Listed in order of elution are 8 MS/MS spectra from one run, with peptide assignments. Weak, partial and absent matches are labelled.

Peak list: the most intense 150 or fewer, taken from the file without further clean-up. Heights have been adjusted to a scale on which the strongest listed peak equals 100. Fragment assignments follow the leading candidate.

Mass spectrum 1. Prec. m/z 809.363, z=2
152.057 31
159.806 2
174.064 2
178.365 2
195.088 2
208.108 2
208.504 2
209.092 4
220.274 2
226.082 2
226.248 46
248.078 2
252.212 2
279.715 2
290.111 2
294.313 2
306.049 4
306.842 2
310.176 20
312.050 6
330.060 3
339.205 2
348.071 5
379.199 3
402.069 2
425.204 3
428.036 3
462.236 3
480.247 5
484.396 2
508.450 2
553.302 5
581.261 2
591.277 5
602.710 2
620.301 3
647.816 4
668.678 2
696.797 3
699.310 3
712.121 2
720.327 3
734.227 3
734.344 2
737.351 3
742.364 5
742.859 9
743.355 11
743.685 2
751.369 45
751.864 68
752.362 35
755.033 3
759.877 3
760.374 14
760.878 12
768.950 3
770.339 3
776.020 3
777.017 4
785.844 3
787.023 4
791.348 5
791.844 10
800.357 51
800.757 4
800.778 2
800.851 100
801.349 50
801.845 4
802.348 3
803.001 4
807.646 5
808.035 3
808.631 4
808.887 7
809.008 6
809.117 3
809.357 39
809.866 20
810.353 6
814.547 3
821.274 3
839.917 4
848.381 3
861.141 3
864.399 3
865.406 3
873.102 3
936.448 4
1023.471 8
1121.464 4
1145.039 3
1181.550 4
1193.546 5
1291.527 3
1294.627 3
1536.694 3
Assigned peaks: b2-H2O at 208.108, b2-NH3 at 209.092, y2 at 310.176, b3 at 339.205, b4-NH3 at 379.199, y3 at 425.204, b5-NH3 at 480.247, y4 at 553.302, y11-H3PO4^2 at 591.277, y12-H3PO4^2 at 647.816, y12^2 at 696.797, y6-H3PO4 at 737.351, prec-H3PO4^2 at 760.374, prec-H3PO4^2 M+1 at 760.878, prec-H2O^2 at 800.357, prec-NH3^2 at 800.851, prec-NH3^2 M+1 at 801.349, prec-NH3^2 M+2 at 801.845, prec-NH3^2 M+3 at 802.348, y7-H3PO4 at 865.406, y8-H3PO4 at 936.448, y9-H3PO4 at 1023.471, y9 at 1121.464, y11-H3PO4 at 1181.550, b11 at 1193.546, b12-NH3 at 1291.527, y12-H3PO4 at 1294.627
Peptide call: QPIGTSAQS(ph)DKDYK (prob. 0.95)
Neutral mass: 1616.711 Da

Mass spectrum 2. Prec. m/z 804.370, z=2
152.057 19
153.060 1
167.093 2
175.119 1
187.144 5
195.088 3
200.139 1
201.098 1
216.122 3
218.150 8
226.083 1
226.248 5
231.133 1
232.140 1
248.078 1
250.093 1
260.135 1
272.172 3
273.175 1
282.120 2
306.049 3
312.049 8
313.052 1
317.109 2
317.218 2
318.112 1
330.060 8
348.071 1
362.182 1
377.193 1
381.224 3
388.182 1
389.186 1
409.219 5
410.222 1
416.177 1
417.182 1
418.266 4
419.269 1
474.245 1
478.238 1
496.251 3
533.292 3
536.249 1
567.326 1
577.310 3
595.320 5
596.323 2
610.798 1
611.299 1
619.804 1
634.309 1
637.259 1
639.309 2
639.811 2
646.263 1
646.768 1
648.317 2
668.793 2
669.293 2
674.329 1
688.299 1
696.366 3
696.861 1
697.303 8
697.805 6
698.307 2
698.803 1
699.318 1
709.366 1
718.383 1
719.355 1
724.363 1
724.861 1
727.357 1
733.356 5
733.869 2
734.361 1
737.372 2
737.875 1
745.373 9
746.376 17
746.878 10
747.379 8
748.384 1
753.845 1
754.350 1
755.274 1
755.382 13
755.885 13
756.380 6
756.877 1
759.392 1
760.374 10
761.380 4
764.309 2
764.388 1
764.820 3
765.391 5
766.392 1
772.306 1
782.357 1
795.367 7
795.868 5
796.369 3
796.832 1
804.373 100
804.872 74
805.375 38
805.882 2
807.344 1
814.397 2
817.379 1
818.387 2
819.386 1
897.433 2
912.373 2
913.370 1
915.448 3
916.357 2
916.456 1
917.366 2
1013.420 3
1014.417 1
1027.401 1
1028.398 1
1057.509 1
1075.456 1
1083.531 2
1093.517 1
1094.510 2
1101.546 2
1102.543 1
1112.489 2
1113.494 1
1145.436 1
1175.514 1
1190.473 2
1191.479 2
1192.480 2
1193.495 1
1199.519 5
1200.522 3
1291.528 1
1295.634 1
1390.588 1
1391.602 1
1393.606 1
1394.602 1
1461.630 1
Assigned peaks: int. GH-CO at 167.093, a2 at 187.144, int. GH at 195.088, y2-H2O at 200.139, y2 at 218.150, int. GHS at 282.120, y3 at 317.218, a4 at 381.224, b4 at 409.219, b4 M+1 at 410.222, y4 at 418.266, y4 M+1 at 419.269, b5-H2O at 478.238, b5 at 496.251, y5 at 533.292, a6 at 567.326, b6-H2O at 577.310, b6 at 595.320, b6 M+1 at 596.323, y12-H3PO4^2 at 619.804, b12-H2O^2 at 637.259, b12^2 at 646.263, b12^2 M+1 at 646.768, y6 at 648.317, y12^2 at 668.793, y12^2 M+1 at 669.293, y13-H2O^2 at 688.299, b7 at 696.366, y13^2 at 697.303, y13^2 M+1 at 697.805, y13^2 M+2 at 698.307, y13^2 M+3 at 698.803, y7-H2O at 727.357, y7 at 745.373, y14^2 at 753.845, y14^2 M+1 at 754.350, prec-H3PO4^2 at 755.382, prec-H3PO4^2 M+1 at 755.885, prec-H3PO4^2 M+2 at 756.380, prec-H3PO4^2 M+3 at 756.877, b8-H3PO4 at 765.391, b8-H3PO4 M+1 at 766.392, prec-H2O^2 at 795.367, prec-H2O^2 M+1 at 795.868, prec-H2O^2 M+2 at 796.369, prec^2 at 804.373, prec^2 M+1 at 804.872, prec^2 M+2 at 805.375, prec^2 M+3 at 805.882, y8-H3PO4 at 814.397, y8 at 912.373, y8 M+1 at 913.370, y9-H3PO4 at 915.448, y9-H3PO4 M+1 at 916.456, y9 at 1013.420, y9 M+1 at 1014.417, b10 at 1075.456, y11-H3PO4 at 1101.546, y11-H3PO4 M+1 at 1102.543, y10 at 1112.489, y10 M+1 at 1113.494, b11 at 1190.473, b11 M+1 at 1191.479, b11 M+2 at 1192.480, y11 at 1199.519, y11 M+1 at 1200.522, b12 at 1291.528, y13-H3PO4 at 1295.634, b13 at 1390.588, b13 M+1 at 1391.602, y13 at 1393.606, y13 M+1 at 1394.602, b14 at 1461.630
Peptide call: TIGHSVTS(ph)PDDTVAK (prob. 0.99)
Neutral mass: 1606.725 Da

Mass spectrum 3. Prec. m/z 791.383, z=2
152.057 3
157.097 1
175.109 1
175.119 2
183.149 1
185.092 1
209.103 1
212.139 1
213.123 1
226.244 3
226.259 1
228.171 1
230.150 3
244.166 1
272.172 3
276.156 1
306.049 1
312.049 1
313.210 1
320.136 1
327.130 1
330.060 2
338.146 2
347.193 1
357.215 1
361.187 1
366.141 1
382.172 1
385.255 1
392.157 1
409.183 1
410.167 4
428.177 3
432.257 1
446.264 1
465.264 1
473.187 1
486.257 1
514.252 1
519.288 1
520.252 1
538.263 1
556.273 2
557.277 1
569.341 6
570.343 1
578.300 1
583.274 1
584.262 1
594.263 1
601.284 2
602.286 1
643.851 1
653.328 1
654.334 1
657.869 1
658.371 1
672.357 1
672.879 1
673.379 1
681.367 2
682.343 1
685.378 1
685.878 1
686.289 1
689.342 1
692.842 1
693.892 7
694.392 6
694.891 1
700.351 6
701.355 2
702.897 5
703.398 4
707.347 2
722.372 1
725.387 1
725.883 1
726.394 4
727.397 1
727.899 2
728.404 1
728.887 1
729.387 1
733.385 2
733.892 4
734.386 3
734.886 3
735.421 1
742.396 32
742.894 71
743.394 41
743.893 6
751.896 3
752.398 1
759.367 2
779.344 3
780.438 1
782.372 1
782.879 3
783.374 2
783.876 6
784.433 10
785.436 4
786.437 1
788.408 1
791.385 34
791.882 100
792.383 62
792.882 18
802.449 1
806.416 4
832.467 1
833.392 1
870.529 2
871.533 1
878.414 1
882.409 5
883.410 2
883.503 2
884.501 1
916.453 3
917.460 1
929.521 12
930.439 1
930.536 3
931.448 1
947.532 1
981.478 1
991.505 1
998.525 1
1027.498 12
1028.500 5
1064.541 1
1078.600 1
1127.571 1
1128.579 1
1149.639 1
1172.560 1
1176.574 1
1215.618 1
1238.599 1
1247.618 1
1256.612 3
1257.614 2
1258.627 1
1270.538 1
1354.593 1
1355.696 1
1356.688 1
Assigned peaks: y1 at 175.119, b2 at 228.171, b3 at 357.215, y4 at 432.257, int. VEED at 473.187, b4 at 486.257, y5 at 519.288, b5-H2O at 583.274, b5-NH3 at 584.262, b5 at 601.284, b5 M+1 at 602.286, a6 at 672.357, b6-H2O at 682.343, y6 at 686.289, b6 at 700.351, b6 M+1 at 701.355, prec-H3PO4^2 at 742.396, prec-H2O^2 at 782.372, y8-H3PO4 at 784.433, y8-H3PO4 M+1 at 785.436, y8-H3PO4 M+2 at 786.437, prec^2 at 791.385, y8 at 882.409, y8 M+1 at 883.410, y9-H3PO4 at 883.503, y9-H3PO4 M+1 at 884.501, y9 at 981.478, y10-H3PO4 at 998.525, y11-H3PO4 at 1127.571, y11-H3PO4 M+1 at 1128.579, y12-H3PO4 at 1256.612, y12-H3PO4 M+1 at 1257.614, y12-H3PO4 M+2 at 1258.627, y12 at 1354.593
Peptide call: KVEEDVPVS(ph)SGISR (prob. 0.90); else KVEEDVPVSS(ph)GISR (prob. 0.05)
Neutral mass: 1580.751 Da

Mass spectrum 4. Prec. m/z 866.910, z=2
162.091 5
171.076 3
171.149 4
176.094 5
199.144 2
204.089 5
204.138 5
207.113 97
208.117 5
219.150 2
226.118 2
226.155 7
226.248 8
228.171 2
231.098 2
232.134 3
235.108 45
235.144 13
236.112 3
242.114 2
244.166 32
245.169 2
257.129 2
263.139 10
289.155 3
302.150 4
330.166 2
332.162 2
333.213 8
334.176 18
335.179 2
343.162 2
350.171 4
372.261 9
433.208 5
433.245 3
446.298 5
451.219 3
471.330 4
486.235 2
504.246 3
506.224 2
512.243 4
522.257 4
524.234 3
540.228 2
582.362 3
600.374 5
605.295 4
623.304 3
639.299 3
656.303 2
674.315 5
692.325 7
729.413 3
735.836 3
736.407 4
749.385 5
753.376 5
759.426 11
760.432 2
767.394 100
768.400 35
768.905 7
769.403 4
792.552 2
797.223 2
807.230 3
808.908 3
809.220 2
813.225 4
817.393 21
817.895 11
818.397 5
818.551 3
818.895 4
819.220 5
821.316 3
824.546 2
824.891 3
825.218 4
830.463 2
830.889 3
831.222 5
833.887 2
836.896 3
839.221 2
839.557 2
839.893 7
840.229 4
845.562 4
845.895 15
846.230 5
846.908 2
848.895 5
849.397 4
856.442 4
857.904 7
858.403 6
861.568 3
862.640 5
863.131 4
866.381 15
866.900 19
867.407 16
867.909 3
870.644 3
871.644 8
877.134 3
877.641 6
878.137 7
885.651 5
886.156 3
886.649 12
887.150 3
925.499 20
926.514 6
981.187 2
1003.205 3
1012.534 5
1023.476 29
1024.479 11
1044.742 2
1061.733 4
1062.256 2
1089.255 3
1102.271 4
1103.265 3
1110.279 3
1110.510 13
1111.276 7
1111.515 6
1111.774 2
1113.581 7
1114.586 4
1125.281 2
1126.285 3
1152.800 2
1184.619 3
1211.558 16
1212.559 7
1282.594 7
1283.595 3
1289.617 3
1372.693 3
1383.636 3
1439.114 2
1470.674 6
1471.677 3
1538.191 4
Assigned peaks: y2-H2O at 228.171, a2 at 235.144, b2 at 263.139, int. SEI at 330.166, b3-H2O at 332.162, y3 at 333.213, b3 at 350.171, b4-H2O at 433.208, y4 at 446.298, b4 at 451.219, b5-H2O at 504.246, y9^2 at 512.243, b5 at 522.257, b6-H2O at 605.295, b6 at 623.304, y13^2 at 692.325, y14^2 at 735.836, y7 at 759.426, y7 M+1 at 760.432, prec-H2O^2 at 857.904, prec-H2O^2 M+1 at 858.403, y9-H3PO4 at 925.499, y10-H3PO4 at 1012.534, y9 at 1023.476, y9 M+1 at 1024.479, y10 at 1110.510, y10 M+1 at 1111.515, y11-H3PO4 at 1113.581, y11-H3PO4 M+1 at 1114.586, y12-H3PO4 at 1184.619, y11 at 1211.558, y11 M+1 at 1212.559, y12 at 1282.594, y12 M+1 at 1283.595, y14-H3PO4 at 1372.693, y13 at 1383.636, y14 at 1470.674, y14 M+1 at 1471.677
Peptide call: VYSTATSPS(ph)PSEISVK (prob. 0.50); else VYSTATSPS(ph)PSELSVK (prob. 0.50)
Neutral mass: 1731.805 Da

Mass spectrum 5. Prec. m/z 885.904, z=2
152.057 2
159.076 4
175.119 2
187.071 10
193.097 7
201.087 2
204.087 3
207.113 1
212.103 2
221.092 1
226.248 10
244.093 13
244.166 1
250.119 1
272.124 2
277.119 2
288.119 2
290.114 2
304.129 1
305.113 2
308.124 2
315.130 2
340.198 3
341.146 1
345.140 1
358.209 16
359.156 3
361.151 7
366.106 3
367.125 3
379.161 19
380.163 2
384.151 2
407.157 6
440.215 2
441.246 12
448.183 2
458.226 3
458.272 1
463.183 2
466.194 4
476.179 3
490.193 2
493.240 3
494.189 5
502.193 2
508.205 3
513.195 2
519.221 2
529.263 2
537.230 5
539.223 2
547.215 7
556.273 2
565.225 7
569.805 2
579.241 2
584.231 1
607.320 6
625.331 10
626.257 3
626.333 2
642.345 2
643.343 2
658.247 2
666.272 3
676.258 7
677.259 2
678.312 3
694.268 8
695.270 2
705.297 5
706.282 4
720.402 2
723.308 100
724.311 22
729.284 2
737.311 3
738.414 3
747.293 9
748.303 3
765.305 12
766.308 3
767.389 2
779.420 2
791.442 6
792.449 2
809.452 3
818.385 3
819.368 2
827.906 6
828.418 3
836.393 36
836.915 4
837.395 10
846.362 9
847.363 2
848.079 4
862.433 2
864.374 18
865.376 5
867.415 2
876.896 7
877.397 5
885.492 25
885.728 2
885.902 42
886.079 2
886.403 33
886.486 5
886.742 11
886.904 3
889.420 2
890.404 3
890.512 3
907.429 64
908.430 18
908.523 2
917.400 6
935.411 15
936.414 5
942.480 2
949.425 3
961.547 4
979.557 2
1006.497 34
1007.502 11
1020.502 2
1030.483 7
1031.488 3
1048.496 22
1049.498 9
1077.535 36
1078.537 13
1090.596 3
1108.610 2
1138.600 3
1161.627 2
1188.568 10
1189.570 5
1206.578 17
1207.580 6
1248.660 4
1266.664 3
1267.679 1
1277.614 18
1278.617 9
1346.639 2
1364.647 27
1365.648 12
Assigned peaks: a2 at 159.076, b2 at 187.071, int. GY-CO at 193.097, int. AE at 201.087, int. PN at 212.103, int. GY at 221.092, b3 at 244.093, int. AEA at 272.124, int. SAE at 288.119, int. GYS-H2O at 290.114, int. GYS at 308.124, y3-H2O at 340.198, y3 at 358.209, int. SAEA at 359.156, int. PST(ph) at 366.106, a4 at 379.161, a4 M+1 at 380.163, b4 at 407.157, y4-H3PO4 at 441.246, a5 at 466.194, b5-H2O at 476.179, b5 at 494.189, a6 at 537.230, y4 at 539.223, b6-H2O at 547.215, b6 at 565.225, y6-H3PO4 at 625.331, y5 at 626.257, y6-H3PO4 M+1 at 626.333, a7 at 666.272, b7-H2O at 676.258, b7-H2O M+1 at 677.259, b7 at 694.268, b7 M+1 at 695.270, y6-H2O at 705.297, y6-NH3 at 706.282, y6 at 723.308, y6 M+1 at 724.311, a8 at 737.311, y7-H3PO4 at 738.414, b8-H2O at 747.293, b8-H2O M+1 at 748.303, b8 at 765.305, b8 M+1 at 766.308, y8-H3PO4 at 809.452, y7-H2O at 818.385, y7-NH3 at 819.368, y7 at 836.393, prec-H3PO4^2 at 836.915, y7 M+1 at 837.395, b9-H2O at 846.362, b9-H2O M+1 at 847.363, b9 at 864.374, b9 M+1 at 865.376, prec-H2O^2 at 876.896, prec-H2O^2 M+1 at 877.397, prec^2 at 885.902, prec^2 M+1 at 886.403, prec^2 M+2 at 886.904, y8-H2O at 889.420, y8-NH3 at 890.404, y8 at 907.429, y8 M+1 at 908.430, y9-H3PO4 at 908.523, b10-H2O at 917.400, b10 at 935.411, b10 M+1 at 936.414, y10-H3PO4 at 979.557, y9 at 1006.497, y9 M+1 at 1007.502, a11 at 1020.502, b11-H2O at 1030.483, b11-H2O M+1 at 1031.488, b11 at 1048.496, b11 M+1 at 1049.498, y10 at 1077.535, y10 M+1 at 1078.537, y11-H3PO4 at 1108.610, y11-H2O at 1188.568, y11-H2O M+1 at 1189.570, y11 at 1206.578, y11 M+1 at 1207.580, y13-H3PO4 at 1266.664, y12 at 1277.614, y12 M+1 at 1278.617, y13-H2O at 1346.639, y13 at 1364.647, y13 M+1 at 1365.648
Peptide call: GEGYSAEAVALPST(ph)PNK (prob. 0.99)
Neutral mass: 1769.793 Da

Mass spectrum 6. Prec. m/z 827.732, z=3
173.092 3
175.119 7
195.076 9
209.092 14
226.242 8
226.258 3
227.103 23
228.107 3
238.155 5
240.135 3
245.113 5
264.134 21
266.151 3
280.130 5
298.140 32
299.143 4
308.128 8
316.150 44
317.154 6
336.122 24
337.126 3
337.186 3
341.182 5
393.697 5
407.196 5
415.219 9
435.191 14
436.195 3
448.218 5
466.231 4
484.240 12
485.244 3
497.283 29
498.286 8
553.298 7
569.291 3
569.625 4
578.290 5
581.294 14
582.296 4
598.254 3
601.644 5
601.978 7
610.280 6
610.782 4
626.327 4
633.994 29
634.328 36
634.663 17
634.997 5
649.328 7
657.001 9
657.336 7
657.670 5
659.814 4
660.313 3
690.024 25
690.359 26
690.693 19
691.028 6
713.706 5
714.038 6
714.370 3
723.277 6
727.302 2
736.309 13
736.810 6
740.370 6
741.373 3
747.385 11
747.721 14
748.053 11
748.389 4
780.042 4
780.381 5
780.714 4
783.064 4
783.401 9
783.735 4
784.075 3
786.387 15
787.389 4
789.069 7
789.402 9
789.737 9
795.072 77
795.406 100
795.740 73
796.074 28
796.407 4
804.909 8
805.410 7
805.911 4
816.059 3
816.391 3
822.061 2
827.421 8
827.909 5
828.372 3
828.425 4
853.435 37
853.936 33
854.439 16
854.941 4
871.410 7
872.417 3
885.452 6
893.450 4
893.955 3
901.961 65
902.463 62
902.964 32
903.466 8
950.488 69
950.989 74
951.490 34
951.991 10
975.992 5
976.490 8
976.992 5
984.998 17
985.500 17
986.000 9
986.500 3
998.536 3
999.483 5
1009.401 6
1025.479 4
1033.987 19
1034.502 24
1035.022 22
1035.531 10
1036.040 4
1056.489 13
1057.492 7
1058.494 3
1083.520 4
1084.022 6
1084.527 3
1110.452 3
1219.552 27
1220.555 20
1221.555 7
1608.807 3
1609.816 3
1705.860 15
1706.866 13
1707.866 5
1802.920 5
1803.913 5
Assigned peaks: int. TA at 173.092, y1 at 175.119, b2-H2O at 227.103, b2-H2O M+1 at 228.107, b2 at 245.113, b3-H2O at 298.140, b3-H2O M+1 at 299.143, b3 at 316.150, b3 M+1 at 317.154, y7^2 at 393.697, b4 at 415.219, b5-H3PO4 at 484.240, b5-H3PO4 M+1 at 485.244, y5 at 578.290, b6-H3PO4 at 581.294, b6-H3PO4 M+1 at 582.296, y6 at 649.328, y21^3 at 780.042, y21^3 M+1 at 780.381, y21^3 M+2 at 780.714, y7 at 786.387, y7 M+1 at 787.389, prec-H3PO4^3 at 795.072, prec-H3PO4^3 M+1 at 795.406, prec-H3PO4^3 M+2 at 795.740, prec-H3PO4^3 M+3 at 796.074, y14^2 at 804.909, y14^2 M+1 at 805.410, y14^2 M+2 at 805.911, prec-NH3^3 at 822.061, y15^2 at 853.435, y15^2 M+1 at 853.936, y15^2 M+2 at 854.439, y15^2 M+3 at 854.941, y8 at 885.452, y16-NH3^2 at 893.450, y16-NH3^2 M+1 at 893.955, y16^2 at 901.961, y16^2 M+1 at 902.463, y16^2 M+2 at 902.964, y16^2 M+3 at 903.466, y17^2 at 950.488, y17^2 M+1 at 950.989, y17^2 M+2 at 951.490, y17^2 M+3 at 951.991, y18-H3PO4^2 at 984.998, y18-H3PO4^2 M+1 at 985.500, y18-H3PO4^2 M+2 at 986.000, y18-H3PO4^2 M+3 at 986.500, y9 at 998.536, y18-NH3^2 at 1025.479, y18^2 at 1033.987, y19^2 at 1083.520, y19^2 M+1 at 1084.022, y19^2 M+2 at 1084.527, y14 at 1608.807, y14 M+1 at 1609.816, y15 at 1705.860, y15 M+1 at 1706.866, y15 M+2 at 1707.866, y16 at 1802.920, y16 M+1 at 1803.913
Peptide call: (ac)-TTAVS(ph)PPPPQEQQLVHASQTSR (prob. 0.99)
Neutral mass: 2480.174 Da

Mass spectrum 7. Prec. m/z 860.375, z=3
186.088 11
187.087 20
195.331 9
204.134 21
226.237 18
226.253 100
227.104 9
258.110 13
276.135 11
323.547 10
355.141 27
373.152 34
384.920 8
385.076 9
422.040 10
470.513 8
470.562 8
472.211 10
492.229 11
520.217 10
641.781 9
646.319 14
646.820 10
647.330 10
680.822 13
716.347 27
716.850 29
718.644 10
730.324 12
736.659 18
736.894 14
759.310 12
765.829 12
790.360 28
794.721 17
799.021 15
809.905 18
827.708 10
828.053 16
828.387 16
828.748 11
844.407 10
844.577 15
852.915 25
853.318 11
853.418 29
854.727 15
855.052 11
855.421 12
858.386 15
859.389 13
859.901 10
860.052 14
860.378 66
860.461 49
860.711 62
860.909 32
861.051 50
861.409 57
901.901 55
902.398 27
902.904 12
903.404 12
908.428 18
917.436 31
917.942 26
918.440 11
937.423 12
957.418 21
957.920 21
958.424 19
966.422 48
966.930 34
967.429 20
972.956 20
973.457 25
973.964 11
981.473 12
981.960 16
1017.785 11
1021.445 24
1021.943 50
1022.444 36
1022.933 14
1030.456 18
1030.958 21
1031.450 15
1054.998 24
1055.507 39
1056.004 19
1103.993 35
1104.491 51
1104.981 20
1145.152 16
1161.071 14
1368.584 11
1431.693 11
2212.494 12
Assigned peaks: y2 at 204.134, int. QE at 258.110, int. FQ at 276.135, b3-H2O at 355.141, b3 at 373.152, b4 at 520.217, y12^2 at 646.319, y12^2 M+1 at 646.820, y13-H3PO4^2 at 680.822, y14-H3PO4^2 at 716.347, y14-H3PO4^2 M+1 at 716.850, b6-H2O at 759.310, y8 at 790.360, prec-H3PO4^3 at 827.708, y17-H3PO4^2 at 852.915, y17-H3PO4^2 M+1 at 853.418, y16^2 at 858.386, prec^3 at 860.378, prec^3 M+1 at 860.711, prec^3 M+2 at 861.051, y17^2 at 901.901, y17^2 M+1 at 902.398, y17^2 M+2 at 902.904, y17^2 M+3 at 903.404, y18-H3PO4^2 at 917.436, y18-H3PO4^2 M+1 at 917.942, y18-H3PO4^2 M+2 at 918.440, y9 at 937.423, y18-H2O^2 at 957.418, y18-H2O^2 M+1 at 957.920, y18-H2O^2 M+2 at 958.424, y18^2 at 966.422, y18^2 M+1 at 966.930, y18^2 M+2 at 967.429, y19-H3PO4^2 at 981.473, y19-H2O^2 at 1021.445, y19-NH3^2 at 1021.943, y19-NH3^2 M+1 at 1022.444, y19^2 at 1030.456, y19^2 M+1 at 1030.958, y20-H3PO4^2 at 1054.998, y20-H3PO4^2 M+1 at 1055.507, y20-H3PO4^2 M+2 at 1056.004, y20^2 at 1103.993, y20^2 M+1 at 1104.491, y14-H3PO4 at 1431.693
Peptide call: EGWFQESSVAS(ph)PTRFPGETSDGK (prob. 0.99)
Neutral mass: 2578.103 Da

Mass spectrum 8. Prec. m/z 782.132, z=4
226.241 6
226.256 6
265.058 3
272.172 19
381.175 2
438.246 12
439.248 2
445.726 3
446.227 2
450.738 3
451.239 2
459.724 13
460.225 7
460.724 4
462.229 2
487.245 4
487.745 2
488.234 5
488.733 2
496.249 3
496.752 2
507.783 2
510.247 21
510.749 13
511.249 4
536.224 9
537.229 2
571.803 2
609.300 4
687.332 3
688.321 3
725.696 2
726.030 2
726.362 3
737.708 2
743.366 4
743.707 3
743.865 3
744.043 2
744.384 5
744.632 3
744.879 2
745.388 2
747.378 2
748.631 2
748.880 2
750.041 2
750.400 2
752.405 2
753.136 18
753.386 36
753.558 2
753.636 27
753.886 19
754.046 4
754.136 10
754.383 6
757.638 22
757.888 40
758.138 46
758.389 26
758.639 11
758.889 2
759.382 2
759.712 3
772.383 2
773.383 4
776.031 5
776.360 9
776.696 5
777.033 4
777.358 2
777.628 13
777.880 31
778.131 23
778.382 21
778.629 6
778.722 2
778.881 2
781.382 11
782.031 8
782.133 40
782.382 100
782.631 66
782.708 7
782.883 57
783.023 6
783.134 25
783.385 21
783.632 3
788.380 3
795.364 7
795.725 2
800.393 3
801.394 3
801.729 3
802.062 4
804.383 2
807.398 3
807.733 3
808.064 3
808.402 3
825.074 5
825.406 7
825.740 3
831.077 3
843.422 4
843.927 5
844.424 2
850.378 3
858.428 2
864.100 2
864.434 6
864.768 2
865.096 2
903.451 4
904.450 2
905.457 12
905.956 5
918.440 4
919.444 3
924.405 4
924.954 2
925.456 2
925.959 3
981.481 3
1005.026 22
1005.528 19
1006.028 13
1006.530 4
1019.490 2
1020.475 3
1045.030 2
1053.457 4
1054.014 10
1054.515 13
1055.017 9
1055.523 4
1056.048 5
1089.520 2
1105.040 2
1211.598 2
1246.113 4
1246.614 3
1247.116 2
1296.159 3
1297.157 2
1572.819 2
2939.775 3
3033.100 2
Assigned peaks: y2 at 272.172, y4-H3PO4 at 438.246, y4-H3PO4 M+1 at 439.248, b7^2 at 459.724, b7^2 M+1 at 460.225, b7^2 M+2 at 460.724, b8^2 at 510.247, b8^2 M+1 at 510.749, b8^2 M+2 at 511.249, y4 at 536.224, y4 M+1 at 537.229, y6-H2O at 688.321, b18^3 at 725.696, b18^3 M+1 at 726.030, b18^3 M+2 at 726.362, y8-H3PO4 at 752.405, prec-H3PO4^4 at 757.638, prec-H3PO4^4 M+1 at 757.888, prec-H3PO4^4 M+2 at 758.138, prec-H3PO4^4 M+3 at 758.389, b19^3 at 759.382, b19^3 M+1 at 759.712, prec-H2O^4 at 777.628, prec-NH3^4 at 777.880, prec-NH3^4 M+1 at 778.131, prec-NH3^4 M+2 at 778.382, prec-NH3^4 M+3 at 778.629, prec^4 at 782.133, prec^4 M+1 at 782.382, prec^4 M+2 at 782.631, prec^4 M+3 at 782.883, b21^3 at 807.398, b21^3 M+1 at 807.733, b21^3 M+2 at 808.064, b21^3 M+3 at 808.402, b22^3 at 831.077, y8 at 850.378, b23^3 at 864.100, b7 at 918.440, b7 M+1 at 919.444, y19-H3PO4^2 at 1005.026, y19-H3PO4^2 M+1 at 1005.528, y19-H3PO4^2 M+2 at 1006.028, y19-H3PO4^2 M+3 at 1006.530, b8 at 1019.490, y19^2 at 1054.014, y19^2 M+1 at 1054.515, y19^2 M+2 at 1055.017, y19^2 M+3 at 1055.523, b22^2 at 1246.113, b22^2 M+1 at 1246.614, b22^2 M+2 at 1247.116
Peptide call: RVC(cam)FFAHTPEELRPLYASTGSAVPS(ph)PR (prob. 0.90)
Neutral mass: 3124.499 Da

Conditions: The origin of the sample is Arabidopsis thaliana. Conditions of this sample: strain: Col-0; genotype: wild type; material: shoot; treatment: abscisic acid (ABA); dose: 50 µM; time: 90 min; extract: phosphopeptide enrichment (HAMMOC). The digestion used trypsin. Spectra from Q Exactive, fragmentation method HCD.